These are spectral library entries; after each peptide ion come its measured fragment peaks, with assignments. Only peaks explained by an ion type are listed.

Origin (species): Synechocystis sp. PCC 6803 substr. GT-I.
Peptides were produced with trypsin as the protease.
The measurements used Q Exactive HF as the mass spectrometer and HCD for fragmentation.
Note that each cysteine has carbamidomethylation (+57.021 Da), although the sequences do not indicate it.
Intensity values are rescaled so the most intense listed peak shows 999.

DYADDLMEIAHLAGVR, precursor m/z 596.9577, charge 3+
136.076  174 <imm Y>
175.119  57 <y1>
187.072  26 <AD internal>
201.124  19 <DL-CO internal>
229.118  25 <DL internal>
231.061  17 <DD internal>
251.103  999 <a2>
261.090  62 <b2-H2O>
279.098  227 <b2>
302.098  152 <ADD internal>
326.698  27 <y6^2+>
331.209  47 <y3>
344.145  59 <DDL internal>
350.134  38 <b3>
362.217  26 <y7^2+>
374.173  30 <LME internal>
402.246  91 <y4>
415.182  58 <ADDL internal>
418.759  26 <y8^2+>
474.272  29 <y9-H2O^2+>
475.186  25 <DDLM internal>
483.281  29 <y9^2+>
489.201  18 <DLME internal>
515.331  87 <y5>
548.800  85 <y10^2+>
605.343  53 <y11^2+>
652.389  182 <y6>
662.857  62 <y12^2+>
675.268  39 <b6-H2O>
720.369  99 <y13^2+>
723.426  299 <y7>
746.883  10 <y14-H2O^2+>
755.889  134 <y14^2+>
836.510  168 <y8>
965.554  195 <y9>
1096.594  130 <y10>
Confidence: 0.99

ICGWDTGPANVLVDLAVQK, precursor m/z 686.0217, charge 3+
143.118  196 <AV-CO internal>
147.113  108 <y1>
171.113  129 <AV internal>
185.165  181 <VL-CO internal>
186.124  90 <NV-CO internal>
213.160  116 <VL internal>
214.119  86 <NV internal>
228.134  147 <VQ internal>
257.161  135 <y2-H2O>
258.145  188 <y2-NH3>
274.122  266 <b2>
275.172  228 <y2>
283.140  239 <PAN internal>
300.155  154 <DLA internal>
328.186  109 <LVD internal>
331.143  73 <b3>
340.162  122 <GPAN internal>
374.240  252 <y3>
399.224  277 <VDLA internal>
445.277  210 <y4>
519.166  128 <CGWD internal>
558.361  303 <y5>
632.250  113 <b5>
673.388  674 <y6>
715.290  84 <b6-H2O>
762.326  127 <a7>
772.313  117 <b7-H2O>
772.456  999 <y7>
790.319  327 <b7>
885.540  902 <y8>
958.410  244 <b9>
984.612  144 <y9>
1072.451  279 <b10>
1098.653  125 <y10>
1171.517  176 <b11>
Confidence: 0.99

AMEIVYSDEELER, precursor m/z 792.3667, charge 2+
136.076  37 <imm Y>
175.090  285 <a2>
175.119  89 <y1>
203.085  377 <b2>
215.139  71 <EI-CO internal>
243.134  90 <EI internal>
261.091  67 <ME internal>
304.132  22 <a3>
304.161  27 <y2>
324.192  29 <EIV-H2O internal>
332.127  645 <b3>
342.202  46 <EIV internal>
374.174  55 <MEI internal>
417.216  79 <a4>
417.246  44 <y3>
445.212  243 <b4>
516.286  29 <a5>
544.280  54 <b5>
546.288  51 <y4>
675.331  126 <y5>
790.358  111 <y6>
877.390  393 <y7>
1022.447  34 <y8-H2O>
1040.453  999 <y8>
1121.515  20 <y9-H2O>
1139.522  666 <y9>
1252.606  179 <y10>
1363.643  23 <y11-H2O>
1381.650  101 <y11>
Confidence: 0.99

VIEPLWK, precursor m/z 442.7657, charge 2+
70.066  22 <imm P>
72.082  790 <imm V>
84.081  13 <imm K-NH3>
86.097  800 <imm L/I>
102.055  16 <imm E>
129.102  59 <y1-H2O>
130.087  28 <y1-NH3>
147.113  72 <y1>
159.092  158 <imm W>
183.150  20 <PL-CO internal>
185.165  999 <a2>
211.144  56 <PL internal>
213.160  291 <b2>
215.139  40 <IE-CO internal>
243.134  69 <IE internal>
272.169  14 <y4^2+>
272.176  14 <LW-CO internal>
300.171  27 <LW internal>
315.182  27 <y2-H2O>
316.166  30 <y2-NH3>
322.176  18 <IEP-H2O internal>
333.192  327 <y2>
340.187  44 <IEP internal>
342.202  20 <b3>
397.224  48 <PLW internal>
446.277  59 <y3>
453.272  16 <IEPL internal>
525.321  11 <y4-H2O>
526.267  37 <EPLW internal>
543.330  388 <y4>
654.361  217 <y5-H2O>
672.372  163 <y5>
785.457  55 <y6>
Confidence: 0.99